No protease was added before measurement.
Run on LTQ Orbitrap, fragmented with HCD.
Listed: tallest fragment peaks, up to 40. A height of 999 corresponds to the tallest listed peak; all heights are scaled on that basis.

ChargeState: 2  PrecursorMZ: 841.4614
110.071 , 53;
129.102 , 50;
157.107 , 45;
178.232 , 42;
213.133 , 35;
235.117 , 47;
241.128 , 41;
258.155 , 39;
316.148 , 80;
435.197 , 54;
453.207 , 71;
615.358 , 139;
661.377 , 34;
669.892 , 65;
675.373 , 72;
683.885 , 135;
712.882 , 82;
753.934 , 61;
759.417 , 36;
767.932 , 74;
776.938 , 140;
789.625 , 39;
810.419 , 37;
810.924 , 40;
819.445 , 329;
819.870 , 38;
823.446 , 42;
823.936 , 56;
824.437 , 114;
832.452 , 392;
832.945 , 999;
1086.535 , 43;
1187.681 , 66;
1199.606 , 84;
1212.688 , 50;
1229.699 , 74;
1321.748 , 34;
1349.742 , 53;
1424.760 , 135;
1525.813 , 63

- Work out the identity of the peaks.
  * 316.148 = y3 +PAE
* 453.207 = y4 +H
* 1086.535 = y9
* 1199.606 = y10 +I
* 1424.760 = y12 +PK
* 712.882 = y12(2+)
* 1525.813 = y13 +T
* 258.155 = b2 +RT
* 1229.699 = b10
* 615.358 = b10(2+)
* 683.885 = b11(2+) +H
* 767.932 = b13(2+) +PA
* 435.197 = y4-18
* 241.128 = b2-17
* 1212.688 = b10-17
* 1349.742 = b11-17
* 675.373 = b11-17(2+)
* 759.417 = b13-17(2+)
* 832.452 = prec-18(2+)
* 832.945 = prec-17(2+)
* 235.117 = internal HP
* 110.071 = H immonium

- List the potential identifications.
  RTPKIQVYSRHPAE
Match probability: 0.99

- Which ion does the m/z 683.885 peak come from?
  The identity of the m/z 683.885 peak is b11(2+): the first 11 residues (RTPKIQVYSRH), charge 2+.

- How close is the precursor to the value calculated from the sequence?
  m/z calculated: 841.4603. Resulting error: +1.3 ppm.

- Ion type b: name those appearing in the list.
  b2, b10, b11 and b13.

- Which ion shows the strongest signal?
  Peak at m/z 832.945, assigned prec-17(2+): the whole peptide after loss of ammonia.